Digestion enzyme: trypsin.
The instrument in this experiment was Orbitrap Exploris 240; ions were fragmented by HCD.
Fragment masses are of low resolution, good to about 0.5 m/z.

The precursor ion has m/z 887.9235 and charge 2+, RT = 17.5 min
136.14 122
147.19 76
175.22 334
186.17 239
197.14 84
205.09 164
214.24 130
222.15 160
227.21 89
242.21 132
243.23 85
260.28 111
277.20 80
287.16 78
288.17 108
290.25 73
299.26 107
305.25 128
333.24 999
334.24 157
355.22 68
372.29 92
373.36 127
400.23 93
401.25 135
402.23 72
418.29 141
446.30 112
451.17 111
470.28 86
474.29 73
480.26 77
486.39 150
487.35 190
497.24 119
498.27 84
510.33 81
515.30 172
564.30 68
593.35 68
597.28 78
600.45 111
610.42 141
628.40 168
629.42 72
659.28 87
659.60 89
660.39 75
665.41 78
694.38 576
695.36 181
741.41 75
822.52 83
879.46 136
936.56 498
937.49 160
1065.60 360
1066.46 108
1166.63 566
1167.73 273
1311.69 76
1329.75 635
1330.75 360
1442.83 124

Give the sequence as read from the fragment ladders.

The precursor has m/z 887.9235 and charge 2+, which gives a neutral mass of 1773.832 Da.

y series (read from the C-terminus; start 19.018, water plus a proton):
y1 175.22: +156.20 = R
y2 290.25: +115.03 = D
y4 510.33: +220.08 = a gap (could be G + Y, in either order)
y5 597.28: +86.95 = S
y6 694.38: +97.10 = P
y7 822.52: +128.14 = K/Q
y ion 936.56: +114.04 = maybe N, or G + G
y ion 1065.60: +129.04 = E
y ion 1166.63: +101.03 = T
y ion 1329.75: +163.12 = Y
y ion 1442.83: +113.08 = L/I
Subtracting the last y ion from MH+: 332.01 = an unassigned stretch

With a proton (1.007) as the starting point, the b ladder from the N-terminus reads:
b2 205.09: +204.08 = a gap (could be C + T, or F + G, or G + M(+15.99), in either order)
b3 333.24: +128.15 = K/Q
b4 446.30: +113.06 = L/I

From these steps alone: {204.08}(K/Q)LYTE{114.04}(K/Q)PS{220.08}DR. Each L may be isoleucine.

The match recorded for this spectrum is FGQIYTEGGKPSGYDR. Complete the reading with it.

204.08 = FG (calculated 204.090)
114.04 = GG (calculated 114.043)
220.08 = GY (calculated 220.085)
The peptide's calculated mass is 1773.832 Da.

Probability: 0.99
Assigned peaks: 136.14 is Imm-Y, 175.22 is y_1, 205.09 is b_2, 290.25 is y_2, 305.25 is a_3, 333.24 is b_3, 418.29 is a_4, 446.30 is b_4, 510.33 is y_4, 597.28 is y_5, 665.41 is y_12(2+), 694.38 is y_6, 695.36 is y_6 M+1, 822.52 is y_7, 936.56 is y_9, 937.49 is y_9 M+1, 1065.60 is y_10, 1066.46 is y_10 M+1, 1166.63 is y_11, 1167.73 is y_11 M+1, 1311.69 is y_12-H2O, 1329.75 is y_12, 1330.75 is y_12 M+1, 1442.83 is y_13